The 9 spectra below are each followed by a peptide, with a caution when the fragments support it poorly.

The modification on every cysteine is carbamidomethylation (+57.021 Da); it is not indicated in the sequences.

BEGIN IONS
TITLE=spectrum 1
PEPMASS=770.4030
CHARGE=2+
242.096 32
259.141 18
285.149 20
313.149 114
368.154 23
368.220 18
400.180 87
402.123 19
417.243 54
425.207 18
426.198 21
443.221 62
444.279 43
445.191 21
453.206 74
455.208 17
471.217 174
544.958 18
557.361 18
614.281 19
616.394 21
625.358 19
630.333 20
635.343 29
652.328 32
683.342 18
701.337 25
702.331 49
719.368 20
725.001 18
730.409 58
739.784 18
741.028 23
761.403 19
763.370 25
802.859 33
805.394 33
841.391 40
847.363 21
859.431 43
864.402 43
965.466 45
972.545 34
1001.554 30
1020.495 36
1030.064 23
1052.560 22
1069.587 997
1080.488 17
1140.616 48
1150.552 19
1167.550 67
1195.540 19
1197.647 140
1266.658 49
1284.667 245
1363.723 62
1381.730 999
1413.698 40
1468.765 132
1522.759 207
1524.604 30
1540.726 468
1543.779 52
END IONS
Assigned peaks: [(417.243, "y3"), (730.409, "y6"), (972.545, "y8"), (1069.587, "y9"), (1140.616, "y10"), (1197.647, "y11"), (1381.730, "y13"), (1468.765, "y14"), (400.180, "b5"), (471.217, "b6"), (1052.560, "y9-NH3"), (1363.723, "y13-H2O"), (453.206, "b6-H2O"), (443.221, "a6"), (761.403, "precursor-H2O^2"), (313.149, "int P[Oxidation]AGA")]
Ranking: {"ASP[Oxidation]AGAPLEDVVIER": 0.55}

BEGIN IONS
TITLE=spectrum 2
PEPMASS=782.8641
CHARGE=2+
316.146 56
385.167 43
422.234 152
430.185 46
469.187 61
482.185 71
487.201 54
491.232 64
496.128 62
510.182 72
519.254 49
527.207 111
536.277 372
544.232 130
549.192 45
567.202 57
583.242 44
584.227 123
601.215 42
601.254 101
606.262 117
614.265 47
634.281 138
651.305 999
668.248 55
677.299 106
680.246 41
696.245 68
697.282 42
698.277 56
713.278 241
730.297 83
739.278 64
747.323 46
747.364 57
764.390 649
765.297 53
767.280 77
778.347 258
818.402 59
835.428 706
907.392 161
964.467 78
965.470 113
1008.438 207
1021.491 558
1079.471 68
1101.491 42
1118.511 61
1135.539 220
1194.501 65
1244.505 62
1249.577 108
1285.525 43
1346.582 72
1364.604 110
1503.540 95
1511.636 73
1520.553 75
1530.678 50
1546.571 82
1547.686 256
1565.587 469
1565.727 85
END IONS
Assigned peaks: [(422.234, "y3"), (536.277, "y4"), (651.305, "y5"), (764.390, "y6"), (835.428, "y7"), (964.467, "y8"), (1021.491, "y9"), (1135.539, "y10"), (1249.577, "y11"), (1364.604, "y12"), (316.146, "b3"), (430.185, "b4"), (544.232, "b5"), (601.254, "b6"), (730.297, "b7"), (519.254, "y4-NH3"), (634.281, "y5-NH3"), (747.364, "y6-NH3"), (818.402, "y7-NH3"), (1118.511, "y10-NH3"), (1346.582, "y12-H2O"), (527.207, "b5-NH3"), (583.242, "b6-H2O"), (584.227, "b6-NH3"), (713.278, "b7-NH3")]
Ranking: {"SLDNNGEALN[Deamidated]NFQK": 0.90, "SLDNNGEALNN[Deamidated]FQK": 0.10}

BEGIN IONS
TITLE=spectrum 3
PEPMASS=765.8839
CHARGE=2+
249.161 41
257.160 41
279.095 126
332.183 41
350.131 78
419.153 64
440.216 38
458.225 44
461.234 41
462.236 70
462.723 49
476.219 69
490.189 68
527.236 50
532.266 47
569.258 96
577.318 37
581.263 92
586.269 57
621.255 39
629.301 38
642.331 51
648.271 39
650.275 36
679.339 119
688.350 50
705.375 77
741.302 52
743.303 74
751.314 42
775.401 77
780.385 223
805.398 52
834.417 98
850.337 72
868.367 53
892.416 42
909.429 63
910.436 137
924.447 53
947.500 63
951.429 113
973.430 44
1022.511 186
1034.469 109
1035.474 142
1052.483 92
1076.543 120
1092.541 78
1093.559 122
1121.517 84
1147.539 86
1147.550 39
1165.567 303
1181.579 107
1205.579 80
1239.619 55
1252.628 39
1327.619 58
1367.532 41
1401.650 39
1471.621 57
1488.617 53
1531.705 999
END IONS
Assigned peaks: [(581.263, "b6"), (741.302, "b7"), (951.429, "b9"), (476.219, "b9^2"), (1052.483, "b10"), (1165.567, "b11"), (1034.469, "b10-H2O"), (1147.550, "b11-H2O")]
Ranking: {"ALGSDHCPITLYLA": 0.75}

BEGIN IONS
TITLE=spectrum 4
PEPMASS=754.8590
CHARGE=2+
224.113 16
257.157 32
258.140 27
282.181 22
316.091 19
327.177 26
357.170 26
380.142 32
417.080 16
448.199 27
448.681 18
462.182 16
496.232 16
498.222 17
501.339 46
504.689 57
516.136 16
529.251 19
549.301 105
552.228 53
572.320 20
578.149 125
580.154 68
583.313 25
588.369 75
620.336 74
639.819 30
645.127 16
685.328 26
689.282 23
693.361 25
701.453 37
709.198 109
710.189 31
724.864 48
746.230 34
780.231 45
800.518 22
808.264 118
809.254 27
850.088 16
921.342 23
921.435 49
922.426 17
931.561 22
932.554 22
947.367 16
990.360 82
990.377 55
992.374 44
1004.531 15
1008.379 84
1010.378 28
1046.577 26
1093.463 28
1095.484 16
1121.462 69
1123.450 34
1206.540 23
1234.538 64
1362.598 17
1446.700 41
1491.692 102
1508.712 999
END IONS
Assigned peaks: [(501.339, "y4"), (588.369, "y5"), (701.453, "y6"), (800.518, "y7"), (931.561, "y8"), (578.149, "b5"), (709.198, "b6"), (808.264, "b7"), (921.342, "b8"), (1008.379, "b9"), (1121.462, "b10"), (1234.538, "b11"), (1362.598, "b12"), (257.157, "y2-H2O"), (258.140, "y2-NH3"), (549.301, "y10-H2O^2"), (990.377, "b9-H2O"), (1093.463, "a10"), (1508.712, "precursor")]
Ranking: {"M[Oxidation]DMSN[Ammonia-loss]MVLSLIQK": 0.35, "MDM[Oxidation]SN[Ammonia-loss]MVLSLIQK": 0.35}

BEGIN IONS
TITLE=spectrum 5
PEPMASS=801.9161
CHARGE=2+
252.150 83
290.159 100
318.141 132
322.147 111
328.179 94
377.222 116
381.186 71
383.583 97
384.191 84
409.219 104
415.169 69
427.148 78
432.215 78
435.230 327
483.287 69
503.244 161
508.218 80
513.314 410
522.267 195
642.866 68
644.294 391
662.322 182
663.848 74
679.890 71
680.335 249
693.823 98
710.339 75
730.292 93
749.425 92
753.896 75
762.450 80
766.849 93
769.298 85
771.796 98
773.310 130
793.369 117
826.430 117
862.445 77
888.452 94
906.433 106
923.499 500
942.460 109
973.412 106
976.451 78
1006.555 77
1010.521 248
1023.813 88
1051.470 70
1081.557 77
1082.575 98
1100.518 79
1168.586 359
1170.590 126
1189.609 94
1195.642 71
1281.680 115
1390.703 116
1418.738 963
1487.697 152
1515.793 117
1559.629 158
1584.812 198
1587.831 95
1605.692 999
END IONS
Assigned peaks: [(513.314, "y5"), (826.430, "y8"), (923.499, "y9"), (1010.521, "y10"), (1081.557, "y11"), (1168.586, "y12"), (1281.680, "y13"), (1418.738, "y14"), (1515.793, "y15"), (322.147, "b3"), (435.230, "b4"), (522.267, "b5"), (680.335, "b7"), (662.322, "b7-H2O"), (409.219, "int HLSA")]
Ranking: {"SPHLSASPTPDPAVAR": 0.99}

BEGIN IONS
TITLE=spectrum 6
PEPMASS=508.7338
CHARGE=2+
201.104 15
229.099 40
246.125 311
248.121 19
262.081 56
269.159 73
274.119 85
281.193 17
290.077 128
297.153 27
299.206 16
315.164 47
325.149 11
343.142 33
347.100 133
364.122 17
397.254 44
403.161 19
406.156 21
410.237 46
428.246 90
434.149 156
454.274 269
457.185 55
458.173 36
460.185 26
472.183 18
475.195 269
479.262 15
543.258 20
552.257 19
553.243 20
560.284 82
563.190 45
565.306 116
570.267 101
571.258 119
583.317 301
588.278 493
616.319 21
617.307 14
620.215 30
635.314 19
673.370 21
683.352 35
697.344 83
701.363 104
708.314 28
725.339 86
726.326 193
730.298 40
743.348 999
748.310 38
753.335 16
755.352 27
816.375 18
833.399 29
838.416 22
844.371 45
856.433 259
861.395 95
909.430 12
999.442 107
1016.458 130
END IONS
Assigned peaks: [(269.159, "y2"), (397.254, "y3"), (454.274, "y4"), (583.317, "y5"), (743.348, "y6"), (856.433, "y7"), (274.119, "b2"), (434.149, "b3"), (563.190, "b4"), (620.215, "b5"), (748.310, "b6"), (861.395, "b7"), (565.306, "y5-H2O"), (725.339, "y6-H2O"), (726.326, "y6-NH3"), (838.416, "y7-H2O"), (730.298, "b6-H2O"), (844.371, "b7-NH3"), (246.125, "a2"), (406.156, "a3"), (833.399, "a7"), (1016.458, "precursor"), (290.077, "int CE"), (297.153, "int EGK-H2O"), (299.206, "int GKI"), (315.164, "int EGK"), (347.100, "int CEG"), (403.161, "int LCE"), (428.246, "int EGKI"), (460.185, "int LCEG"), (475.195, "int CEGK")]
Ranking: {"CLCEGKIH": 0.99}

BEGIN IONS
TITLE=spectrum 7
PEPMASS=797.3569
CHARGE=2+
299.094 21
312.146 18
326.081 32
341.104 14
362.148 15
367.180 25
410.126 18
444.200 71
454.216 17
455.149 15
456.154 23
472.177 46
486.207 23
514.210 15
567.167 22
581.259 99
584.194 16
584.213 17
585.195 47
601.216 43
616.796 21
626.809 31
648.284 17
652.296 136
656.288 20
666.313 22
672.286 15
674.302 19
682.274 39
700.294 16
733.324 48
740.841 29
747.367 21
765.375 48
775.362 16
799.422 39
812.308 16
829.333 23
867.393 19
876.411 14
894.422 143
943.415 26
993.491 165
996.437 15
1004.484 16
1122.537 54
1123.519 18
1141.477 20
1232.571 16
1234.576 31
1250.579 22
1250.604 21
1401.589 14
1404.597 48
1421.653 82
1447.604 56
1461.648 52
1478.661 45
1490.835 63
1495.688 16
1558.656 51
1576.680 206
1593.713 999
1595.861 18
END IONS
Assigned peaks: [(444.200, "y3"), (581.259, "y4"), (652.296, "y5"), (765.375, "y6"), (894.422, "y7"), (993.491, "y8"), (1122.537, "y9"), (1250.604, "y10"), (1421.653, "y12"), (1478.661, "y13"), (472.177, "b5"), (601.216, "b6"), (700.294, "b7"), (829.333, "b8"), (1447.604, "b13"), (876.411, "y7-H2O"), (1232.571, "y10-H2O"), (616.796, "y10-H2O^2"), (674.302, "y11-NH3^2"), (1461.648, "y13-NH3"), (455.149, "b5-NH3"), (584.194, "b6-NH3"), (682.274, "b7-H2O"), (812.308, "b8-NH3"), (996.437, "b10-NH3")]
Ranking: {"N[Deamidated]GGNQEVEIAHCHK": 0.98}

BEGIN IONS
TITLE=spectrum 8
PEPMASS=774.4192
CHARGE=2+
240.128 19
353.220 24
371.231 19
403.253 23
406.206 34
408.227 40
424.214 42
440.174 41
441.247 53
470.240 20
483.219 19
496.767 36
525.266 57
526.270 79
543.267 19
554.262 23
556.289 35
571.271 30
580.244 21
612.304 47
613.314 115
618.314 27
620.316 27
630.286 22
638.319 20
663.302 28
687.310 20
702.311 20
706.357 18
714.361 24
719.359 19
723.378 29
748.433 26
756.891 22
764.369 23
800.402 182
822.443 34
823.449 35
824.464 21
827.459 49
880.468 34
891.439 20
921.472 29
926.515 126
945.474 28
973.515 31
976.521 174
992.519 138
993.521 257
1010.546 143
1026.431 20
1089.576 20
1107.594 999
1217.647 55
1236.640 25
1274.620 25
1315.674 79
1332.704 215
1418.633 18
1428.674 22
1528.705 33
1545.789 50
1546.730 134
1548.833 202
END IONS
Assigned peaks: [(800.402, "y6"), (1010.546, "y8"), (1107.594, "y9"), (1332.704, "y11"), (441.247, "b4"), (748.433, "b7"), (992.519, "y8-H2O"), (993.521, "y8-NH3"), (496.767, "y8-H2O^2"), (1089.576, "y9-H2O"), (1217.647, "y10-H2O"), (1315.674, "y11-NH3"), (424.214, "b4-NH3"), (618.314, "b6-NH3"), (706.357, "int PPIPWD")]
Ranking: {"SKPQPPIPWDNLR": 0.75}

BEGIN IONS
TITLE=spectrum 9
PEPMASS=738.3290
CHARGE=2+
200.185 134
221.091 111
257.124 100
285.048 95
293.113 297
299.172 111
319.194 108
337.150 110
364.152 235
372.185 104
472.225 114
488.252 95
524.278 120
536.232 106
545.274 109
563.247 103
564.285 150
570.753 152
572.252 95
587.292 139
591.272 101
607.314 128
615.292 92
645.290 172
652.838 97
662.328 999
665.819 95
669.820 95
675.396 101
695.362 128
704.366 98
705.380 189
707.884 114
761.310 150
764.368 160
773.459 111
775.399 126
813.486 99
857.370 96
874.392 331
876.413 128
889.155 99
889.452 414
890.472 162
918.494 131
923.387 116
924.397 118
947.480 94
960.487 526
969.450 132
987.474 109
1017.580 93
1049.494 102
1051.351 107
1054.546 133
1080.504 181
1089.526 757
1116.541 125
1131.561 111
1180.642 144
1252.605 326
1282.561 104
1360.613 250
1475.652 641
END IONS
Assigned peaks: [(761.310, "y6"), (874.392, "y7"), (987.474, "y8"), (615.292, "y10^2"), (1360.613, "y11"), (923.387, "b8"), (372.185, "y3-H2O"), (536.232, "y4-NH3"), (857.370, "y7-NH3"), (1475.652, "precursor"), (924.397, "b8 13C")]
Ranking: {"DMNQILDAYENK with a sodium ion in place of a proton (+21.982 Da) (unlocalised)": 0.40}

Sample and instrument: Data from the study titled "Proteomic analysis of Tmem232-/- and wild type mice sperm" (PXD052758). The biological source of the sample is Mus musculus. The protease used was trypsin. Data were collected on timsTOF Pro. Fragment peaks have been charge-reduced to 1+ wherever their charge could be determined.